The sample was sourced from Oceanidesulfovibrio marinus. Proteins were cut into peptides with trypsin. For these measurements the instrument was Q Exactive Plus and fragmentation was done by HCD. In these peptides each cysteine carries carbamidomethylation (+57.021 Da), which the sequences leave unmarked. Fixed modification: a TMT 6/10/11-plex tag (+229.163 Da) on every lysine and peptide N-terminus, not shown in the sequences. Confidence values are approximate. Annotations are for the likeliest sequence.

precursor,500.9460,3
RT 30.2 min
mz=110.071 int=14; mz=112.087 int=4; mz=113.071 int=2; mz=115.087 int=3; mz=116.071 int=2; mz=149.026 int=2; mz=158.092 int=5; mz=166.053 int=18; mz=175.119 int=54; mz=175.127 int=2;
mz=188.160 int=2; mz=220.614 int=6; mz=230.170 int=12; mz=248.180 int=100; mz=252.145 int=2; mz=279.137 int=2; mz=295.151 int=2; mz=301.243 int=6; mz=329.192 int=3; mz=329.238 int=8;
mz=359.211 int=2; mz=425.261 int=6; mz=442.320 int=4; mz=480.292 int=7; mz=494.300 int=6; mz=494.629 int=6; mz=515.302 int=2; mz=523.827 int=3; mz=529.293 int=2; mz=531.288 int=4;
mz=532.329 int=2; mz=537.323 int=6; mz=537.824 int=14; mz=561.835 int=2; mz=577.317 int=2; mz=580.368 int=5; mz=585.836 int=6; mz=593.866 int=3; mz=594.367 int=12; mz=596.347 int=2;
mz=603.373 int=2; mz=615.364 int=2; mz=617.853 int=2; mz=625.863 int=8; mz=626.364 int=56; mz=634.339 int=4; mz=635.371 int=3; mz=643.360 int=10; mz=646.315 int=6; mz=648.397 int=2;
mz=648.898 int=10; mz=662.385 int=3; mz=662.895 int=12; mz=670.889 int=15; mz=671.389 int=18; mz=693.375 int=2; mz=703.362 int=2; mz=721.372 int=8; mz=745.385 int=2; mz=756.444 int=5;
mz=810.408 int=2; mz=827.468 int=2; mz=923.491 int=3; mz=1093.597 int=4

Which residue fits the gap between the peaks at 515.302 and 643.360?
A residue mass of 128.059, that of glutamine (Q), matches the observed gap of 128.058.

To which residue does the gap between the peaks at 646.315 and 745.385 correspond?
The step is 99.070; valine (V) has residue mass 99.068 and matches it.

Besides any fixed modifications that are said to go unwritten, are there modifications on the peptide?
No modifications to list.

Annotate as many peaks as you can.
y1 +R 175.12
y3 +PG 329.19
y5 +TT 531.29
y6 +D 646.32
y7 +V 745.39
b3 +LDG 515.30
b4 +Q 643.36
b5 +L 756.44
y1-NH3 158.09
a4 615.36
immonium R-NH3 112.09
whole tag 230.17

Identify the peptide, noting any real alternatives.
1. LDGQLVDTTPGR | 99%

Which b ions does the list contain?
b3, b4 and b5.

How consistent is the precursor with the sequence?
From the calculated m/z, 500.9455, an error of +1.0 ppm follows.

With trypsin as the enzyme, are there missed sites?
Missed cleavages: none.